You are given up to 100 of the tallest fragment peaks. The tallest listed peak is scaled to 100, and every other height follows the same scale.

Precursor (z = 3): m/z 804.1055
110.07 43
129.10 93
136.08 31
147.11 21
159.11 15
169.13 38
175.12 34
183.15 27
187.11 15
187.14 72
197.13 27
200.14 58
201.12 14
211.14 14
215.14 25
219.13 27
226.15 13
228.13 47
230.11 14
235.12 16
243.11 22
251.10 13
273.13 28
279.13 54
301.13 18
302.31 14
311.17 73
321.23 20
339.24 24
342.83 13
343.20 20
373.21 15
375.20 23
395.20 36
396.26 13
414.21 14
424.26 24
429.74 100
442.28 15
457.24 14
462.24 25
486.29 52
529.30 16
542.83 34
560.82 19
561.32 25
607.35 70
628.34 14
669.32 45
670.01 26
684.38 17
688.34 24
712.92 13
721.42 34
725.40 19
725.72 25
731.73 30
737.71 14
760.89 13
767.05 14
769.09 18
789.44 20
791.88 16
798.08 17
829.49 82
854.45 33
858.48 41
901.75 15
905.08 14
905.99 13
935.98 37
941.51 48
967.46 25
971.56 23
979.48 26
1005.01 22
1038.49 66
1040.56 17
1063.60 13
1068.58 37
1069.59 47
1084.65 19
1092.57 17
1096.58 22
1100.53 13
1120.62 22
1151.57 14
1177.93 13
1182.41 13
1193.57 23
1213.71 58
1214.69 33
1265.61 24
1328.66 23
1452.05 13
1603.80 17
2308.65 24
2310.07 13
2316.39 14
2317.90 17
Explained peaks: {"y2 +IS": 219.13, "y5 +PVN": 529.30, "b2 +KP": 226.15, "b3 +L": 339.24, "b7": 721.42, "b8 +H": 858.48, "b8 2+": 429.74, "b9 +I": 971.56, "b9 2+": 486.29, "b10 +L": 1084.65, "b10 2+": 542.83, "b11 2+ +E": 607.35, "b15 2+": 905.99, "b16 2+ +A": 941.51, "b19 2+ +PVN": 1096.58, "y2-H2O": 201.12, "b3-H2O": 321.23, "internal PVN": 311.17, "internal PVNI": 424.26, "internal PK(gg)EEA": 669.32, "imm H": 110.07}
Match: KPLPDAVHILEPK(gg)EEAPVNIS
How sure: almost certain, 99%
Mods: a diglycine remnant of ubiquitin on K13
Chemical formula: C108H176N28O34
Calculated mass: 2409.2904 Da
Bond coverage: 10 of 20
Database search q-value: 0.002
Source protein: 40S ribosomal protein S3 (A0A0F7SFI7)
Protein positions: 206-226
Precursor neutral mass: 2409.295 Da
Peptide ends: one end was not made by the enzyme

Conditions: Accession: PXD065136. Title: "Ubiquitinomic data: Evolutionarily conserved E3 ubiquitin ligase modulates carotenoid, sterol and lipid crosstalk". Organism of origin: Phaffia rhodozyma. Experimental condition: strain: CBS 6938; genotype: wild type; material: cells; time: 12 h culture; extract: K-ε-GG ubiquitin remnant peptide enrichment. Proteins were cut into peptides with trypsin. Acquisition details: instrument Q Exactive HF-X, fragmentation HCD.